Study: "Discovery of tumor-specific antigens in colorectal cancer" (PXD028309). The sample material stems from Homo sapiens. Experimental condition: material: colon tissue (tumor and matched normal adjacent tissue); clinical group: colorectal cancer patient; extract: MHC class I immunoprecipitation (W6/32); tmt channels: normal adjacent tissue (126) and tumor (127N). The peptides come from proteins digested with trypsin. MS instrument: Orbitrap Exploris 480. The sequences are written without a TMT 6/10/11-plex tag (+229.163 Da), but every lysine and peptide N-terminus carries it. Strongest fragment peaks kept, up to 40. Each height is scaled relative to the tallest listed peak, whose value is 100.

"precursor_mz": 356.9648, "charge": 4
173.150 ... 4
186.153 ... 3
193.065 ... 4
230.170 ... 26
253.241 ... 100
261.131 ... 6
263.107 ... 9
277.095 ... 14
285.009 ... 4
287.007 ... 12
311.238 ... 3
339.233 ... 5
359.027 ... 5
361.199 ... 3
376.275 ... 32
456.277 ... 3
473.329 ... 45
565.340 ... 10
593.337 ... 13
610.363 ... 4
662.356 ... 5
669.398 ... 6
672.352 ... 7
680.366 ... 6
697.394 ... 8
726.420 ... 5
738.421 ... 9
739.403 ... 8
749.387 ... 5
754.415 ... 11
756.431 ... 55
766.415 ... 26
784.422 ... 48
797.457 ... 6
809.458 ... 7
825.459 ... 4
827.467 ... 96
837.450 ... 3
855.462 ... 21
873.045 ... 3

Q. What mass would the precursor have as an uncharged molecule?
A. The value is 1423.830 Da, the product of (m/z − 1.00728) and 4.

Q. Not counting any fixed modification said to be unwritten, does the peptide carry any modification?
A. No modifications to list.

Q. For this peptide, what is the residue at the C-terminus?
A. Residue: lysine (K).

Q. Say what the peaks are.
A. 230.170 is intact tag | 376.275 is y1 | 456.277 is b2-NH3 | 473.329 is y2 | 593.337 is b3-NH3 | 610.363 is b3 | 669.398 is a4 | 680.366 is b4-NH3 | 697.394 is b4 | 756.431 is a5 | 766.415 is b5-H2O | 784.422 is b5 | 827.467 is a6 | 837.450 is b6-H2O | 855.462 is b6

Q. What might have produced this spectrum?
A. SRHSSAPPK [high]